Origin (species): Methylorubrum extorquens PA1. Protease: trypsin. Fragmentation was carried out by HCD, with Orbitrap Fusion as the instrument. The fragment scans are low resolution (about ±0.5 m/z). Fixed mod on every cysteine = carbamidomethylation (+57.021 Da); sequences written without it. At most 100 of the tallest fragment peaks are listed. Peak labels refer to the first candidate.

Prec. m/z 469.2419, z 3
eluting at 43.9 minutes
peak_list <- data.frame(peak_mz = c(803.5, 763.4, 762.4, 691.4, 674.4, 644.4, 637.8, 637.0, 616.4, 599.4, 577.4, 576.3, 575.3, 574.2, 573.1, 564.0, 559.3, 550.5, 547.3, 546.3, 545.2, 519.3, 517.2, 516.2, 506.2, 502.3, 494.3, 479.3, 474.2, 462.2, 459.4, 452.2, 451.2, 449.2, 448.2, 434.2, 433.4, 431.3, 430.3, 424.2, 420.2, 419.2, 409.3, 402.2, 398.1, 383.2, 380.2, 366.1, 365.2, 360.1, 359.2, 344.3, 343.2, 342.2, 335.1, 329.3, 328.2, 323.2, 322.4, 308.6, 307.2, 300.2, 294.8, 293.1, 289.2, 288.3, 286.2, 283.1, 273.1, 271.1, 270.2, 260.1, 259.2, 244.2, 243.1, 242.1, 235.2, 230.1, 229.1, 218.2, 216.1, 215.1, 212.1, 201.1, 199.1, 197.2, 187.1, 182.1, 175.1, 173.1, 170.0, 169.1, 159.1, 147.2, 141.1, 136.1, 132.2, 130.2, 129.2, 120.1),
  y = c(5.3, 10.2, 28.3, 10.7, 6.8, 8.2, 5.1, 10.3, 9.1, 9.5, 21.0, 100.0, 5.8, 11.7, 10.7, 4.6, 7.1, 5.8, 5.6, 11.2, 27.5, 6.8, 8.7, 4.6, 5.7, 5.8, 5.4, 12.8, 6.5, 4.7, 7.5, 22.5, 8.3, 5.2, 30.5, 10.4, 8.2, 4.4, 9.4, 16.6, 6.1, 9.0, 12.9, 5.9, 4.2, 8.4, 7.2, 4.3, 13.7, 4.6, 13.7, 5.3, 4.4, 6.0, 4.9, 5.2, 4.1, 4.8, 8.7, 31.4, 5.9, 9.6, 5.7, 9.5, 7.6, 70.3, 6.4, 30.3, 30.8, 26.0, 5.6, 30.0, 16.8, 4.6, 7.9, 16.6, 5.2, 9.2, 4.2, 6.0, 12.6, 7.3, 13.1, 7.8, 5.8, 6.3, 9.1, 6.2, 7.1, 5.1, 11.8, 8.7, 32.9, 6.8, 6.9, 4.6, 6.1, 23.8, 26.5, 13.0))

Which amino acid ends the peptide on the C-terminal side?
It is lysine (K).

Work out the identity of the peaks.
y1 +K (147.2); y2 +A (218.2); y3 +F (365.2); y4 +N (479.3); y5 +P (576.3); y6 +D (691.4); y7 +A (762.4); b4 (448.2); b5 +P (545.2); b6 +V (644.4); y2-NH3 (201.1); y5-NH3 (559.3); b2-NH3 (169.1); b3-H2O (283.1); a5 (517.2); a3 or b5^2 (273.1); imm F (120.1); y3 isotope (366.1); b4 isotope (449.2); b5 isotope (546.3); y5 isotope (577.4); y7 isotope (763.4)

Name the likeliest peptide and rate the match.
GKDFPVADPNFAK
Confidence in the match: confident, 99%

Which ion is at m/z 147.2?
It is y1 at m/z 147.2: the last residue (K), charge 1+.